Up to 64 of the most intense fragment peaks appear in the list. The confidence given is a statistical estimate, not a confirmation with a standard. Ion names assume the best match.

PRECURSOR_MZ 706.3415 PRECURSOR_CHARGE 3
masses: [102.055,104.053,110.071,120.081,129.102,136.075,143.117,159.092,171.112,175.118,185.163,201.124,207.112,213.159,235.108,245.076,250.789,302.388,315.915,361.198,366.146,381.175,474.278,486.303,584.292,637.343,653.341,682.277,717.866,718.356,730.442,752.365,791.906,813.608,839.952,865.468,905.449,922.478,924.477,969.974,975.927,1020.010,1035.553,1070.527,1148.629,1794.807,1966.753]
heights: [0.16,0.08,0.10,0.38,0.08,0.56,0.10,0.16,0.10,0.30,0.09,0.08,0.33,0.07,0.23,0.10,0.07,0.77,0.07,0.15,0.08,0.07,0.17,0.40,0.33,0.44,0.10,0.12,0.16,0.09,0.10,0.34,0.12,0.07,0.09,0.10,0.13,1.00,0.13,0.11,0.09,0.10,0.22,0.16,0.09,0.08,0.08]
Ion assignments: 922.478 is y7; 136.075 is imm Y; 637.343 is y4; 752.365 is y5; 207.112 is a2; 175.118 is y1; 235.108 is b2; 1035.553 is y8; 474.278 is y3; 102.055 is imm E; 159.092 is imm W; 361.198 is y2; 905.449 is y7-NH3; 865.468 is y6; 171.112 is IG internal; 143.117 is IG-CO internal; 1148.629 is y9; 366.146 is b3; 104.053 is imm M
Proposed peptide: AYMMDDLELIGLDYLWR (confidence 99%)
Mods: none
Theoretical neutral mass: 2116.0009 Da
Cleavages seen: 11 of 16
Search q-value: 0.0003
Precursor neutral mass: 2116.003 Da
Order taken from the database: A1-Y2, M4-E8

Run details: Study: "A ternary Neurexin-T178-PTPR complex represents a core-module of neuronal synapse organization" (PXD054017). Organisms in this study: Mus musculus and Rattus norvegicus. Experimental condition: material: brain membrane fraction; treatment: none (input membranes); method: Q Exactive HF-X, HCD top25. Digestion protease: trypsin. Fragmentation method: HCD.